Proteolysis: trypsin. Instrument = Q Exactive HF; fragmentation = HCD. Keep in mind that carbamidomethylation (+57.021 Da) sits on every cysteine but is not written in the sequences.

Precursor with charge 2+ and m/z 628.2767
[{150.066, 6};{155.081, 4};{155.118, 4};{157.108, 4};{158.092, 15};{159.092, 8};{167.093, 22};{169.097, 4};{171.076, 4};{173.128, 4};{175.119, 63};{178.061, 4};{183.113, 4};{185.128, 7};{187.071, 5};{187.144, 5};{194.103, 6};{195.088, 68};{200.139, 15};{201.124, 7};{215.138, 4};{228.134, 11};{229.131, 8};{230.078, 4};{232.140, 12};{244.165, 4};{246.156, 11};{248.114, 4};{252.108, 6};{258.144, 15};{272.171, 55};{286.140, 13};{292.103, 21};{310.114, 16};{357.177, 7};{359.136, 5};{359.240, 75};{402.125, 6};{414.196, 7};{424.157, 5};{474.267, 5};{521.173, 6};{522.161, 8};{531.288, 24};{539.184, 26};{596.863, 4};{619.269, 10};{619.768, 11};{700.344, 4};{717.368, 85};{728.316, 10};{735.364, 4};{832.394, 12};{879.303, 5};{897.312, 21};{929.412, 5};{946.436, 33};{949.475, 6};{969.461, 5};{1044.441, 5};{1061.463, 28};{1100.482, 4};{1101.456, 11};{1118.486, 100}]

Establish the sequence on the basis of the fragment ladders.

The precursor ion at m/z 628.2767 carries charge 2+, so its neutral mass is 1254.539 Da.

y series, C-terminal residue first, counted from water plus a proton (19.018):
y1 175.119: +156.101 = R
y2 246.156: +71.037 = A
y3 359.240: +113.084 = L/I
y4 474.267: +115.027 = D
y5 531.288: +57.021 = G
y6 717.368: +186.080 = W
y7 832.394: +115.026 = D
y8 946.436: +114.042 = N
y9 1061.463: +115.027 = D
y10 1118.486: +57.023 = G
Step from the last y ion to MH+: 137.06 = H

From a start of one proton (1.007), the b ions read from the N-terminal end:
b2 195.088: +194.081 = a gap that may be G + H (this step gives no order)
b3 310.114: +115.026 = D
b4 424.157: +114.043 = N
b5 539.184: +115.027 = D
b ion 897.312: +358.128 = a gap, left open
From the final b ion to the full peptide (MH+, water subtracted): 340.22 = a gap, left open

Result: HGDNDWGDIAR, 1254.538 Da (calculated). Caveat: nothing in these steps tells L from I.

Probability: 99%
Ion assignments: 157.108 y1-H2O, 158.092 y1-NH3, 159.092 Imm-W, 167.093 a2, 175.119 y1, 185.128 internal IA, 195.088 b2, 229.131 y2-NH3, 230.078 internal DN, 246.156 y2, 286.140 internal GDI, 292.103 b3-H2O, 310.114 b3, 357.177 internal GDIA, 359.136 internal DWG, 359.240 y3, 402.125 internal GDND, 424.157 b4, 474.267 y4, 521.173 b5-H2O, 522.161 b5-NH3, 531.288 y5, 539.184 b5, 619.269 parent-H2O^2, 619.768 parent-NH3^2, 700.344 y6-NH3, 717.368 y6, 832.394 y7, 879.303 b8-H2O, 897.312 b8, 929.412 y8-NH3, 946.436 y8, 1044.441 y9-NH3, 1061.463 y9, 1100.482 y10-H2O, 1101.456 y10-NH3, 1118.486 y10